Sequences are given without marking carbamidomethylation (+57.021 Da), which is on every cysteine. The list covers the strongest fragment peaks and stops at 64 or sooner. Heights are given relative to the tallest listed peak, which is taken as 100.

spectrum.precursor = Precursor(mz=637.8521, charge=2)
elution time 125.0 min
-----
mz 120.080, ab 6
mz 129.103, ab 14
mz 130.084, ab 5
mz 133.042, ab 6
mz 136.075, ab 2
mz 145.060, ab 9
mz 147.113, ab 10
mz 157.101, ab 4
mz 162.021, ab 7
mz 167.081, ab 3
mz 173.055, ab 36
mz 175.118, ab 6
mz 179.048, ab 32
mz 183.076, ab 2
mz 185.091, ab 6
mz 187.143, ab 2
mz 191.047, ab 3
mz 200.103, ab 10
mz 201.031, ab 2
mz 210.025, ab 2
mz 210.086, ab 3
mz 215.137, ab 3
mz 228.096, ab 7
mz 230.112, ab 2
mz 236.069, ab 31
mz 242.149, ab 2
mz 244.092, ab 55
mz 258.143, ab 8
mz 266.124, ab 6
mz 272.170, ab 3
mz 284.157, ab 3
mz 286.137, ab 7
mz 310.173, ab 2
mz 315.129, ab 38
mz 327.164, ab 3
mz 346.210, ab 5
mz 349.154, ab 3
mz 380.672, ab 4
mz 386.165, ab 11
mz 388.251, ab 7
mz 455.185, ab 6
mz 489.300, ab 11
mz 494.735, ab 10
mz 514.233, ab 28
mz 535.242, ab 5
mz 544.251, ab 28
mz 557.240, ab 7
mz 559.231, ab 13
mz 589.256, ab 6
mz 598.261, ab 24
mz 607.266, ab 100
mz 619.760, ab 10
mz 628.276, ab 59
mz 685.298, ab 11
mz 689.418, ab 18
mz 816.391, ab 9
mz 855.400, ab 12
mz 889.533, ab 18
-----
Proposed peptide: (carb)-EAAASLSLTLQK (90%)
Modifications: carbamylation on the N-terminus
Elemental formula: C54H95N15O20
Bonds covered: 8 of 11
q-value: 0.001
Observed mass: 1273.690 Da
Stretches of unproven order: S5-L6, S7-L8, L10-Q11
Annotated peaks:
b2+	244.09
b3+	315.13
b1+	173.06
y8+	889.53
y6+	689.42
y1-H2O+	129.10
b4+	386.17
y4+	489.30
y1+	147.11
a1+	145.06
y2-NH3+	258.14
y3+	388.25
b5-H2O+	455.19
y1-NH3+	130.08
internal AAS	230.11

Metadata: Taxon: Homo sapiens. Digestion enzyme: trypsin. Instrument used: Q Exactive.